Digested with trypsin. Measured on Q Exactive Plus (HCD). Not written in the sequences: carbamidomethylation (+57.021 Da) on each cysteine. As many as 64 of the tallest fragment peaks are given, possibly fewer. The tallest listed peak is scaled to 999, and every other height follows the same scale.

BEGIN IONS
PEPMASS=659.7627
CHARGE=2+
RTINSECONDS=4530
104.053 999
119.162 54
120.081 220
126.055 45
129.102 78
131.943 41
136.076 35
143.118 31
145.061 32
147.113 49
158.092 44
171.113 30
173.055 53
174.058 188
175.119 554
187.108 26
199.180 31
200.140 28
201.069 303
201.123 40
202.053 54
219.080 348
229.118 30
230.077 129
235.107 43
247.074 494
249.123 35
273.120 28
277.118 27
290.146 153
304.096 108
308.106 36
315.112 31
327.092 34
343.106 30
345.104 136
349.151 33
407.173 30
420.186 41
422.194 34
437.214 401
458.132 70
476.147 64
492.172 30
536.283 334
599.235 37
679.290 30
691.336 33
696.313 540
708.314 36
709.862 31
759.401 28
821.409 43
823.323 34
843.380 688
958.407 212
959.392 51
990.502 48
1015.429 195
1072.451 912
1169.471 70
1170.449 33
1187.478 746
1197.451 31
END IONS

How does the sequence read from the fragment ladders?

A precursor at m/z 659.7627 with charge 2+ means a neutral mass of 1317.511 Da.

Start at 19.018 (water plus a proton) and follow the y series from the C-terminus:
y1 175.119: +156.101 = R
y2 290.146: +115.027 = D
y3 437.214: +147.068 = F
y4 536.283: +99.069 = V
y5 696.313: +160.030 = C(+57.02)
y6 843.380: +147.067 = F
y7 958.407: +115.027 = D
y8 1015.429: +57.022 = G
y9 1072.451: +57.022 = G
y10 1187.478: +115.027 = D
The whole peptide (MH+) lies 131.04 above the last y ion, matching M

The b-ion series, read from the N-terminus, with a start of 1.007 (one proton):
b2 247.074: +246.067 = a mass that would fit D + M
b3 304.096: +57.022 = G
b5 476.147: +172.051 = a mass that would fit D + G

Sequence matched: MDGGDFCVFDR (theoretical mass 1317.512 Da).

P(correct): 0.99
Peak labels: 104.053 -> imm. M, 120.081 -> imm. F, 145.061 -> int. DG-CO, 158.092 -> y1-NH3, 173.055 -> int. DG, 175.119 -> y1, 219.080 -> a2, 230.077 -> int. DGG, 247.074 -> b2, 273.120 -> y2-NH3, 290.146 -> y2, 304.096 -> b3, 308.106 -> int. FC, 343.106 -> b4-H2O, 345.104 -> int. DGGD, 407.173 -> int. FCV, 420.186 -> y3-NH3, 422.194 -> y6²⁺, 437.214 -> y3, 458.132 -> b5-H2O, 476.147 -> b5, 536.283 -> y4, 679.290 -> y5-NH3, 696.313 -> y5, 843.380 -> y6, 958.407 -> y7, 1015.429 -> y8, 1072.451 -> y9, 1169.471 -> y10-H2O, 1170.449 -> y10-NH3, 1187.478 -> y10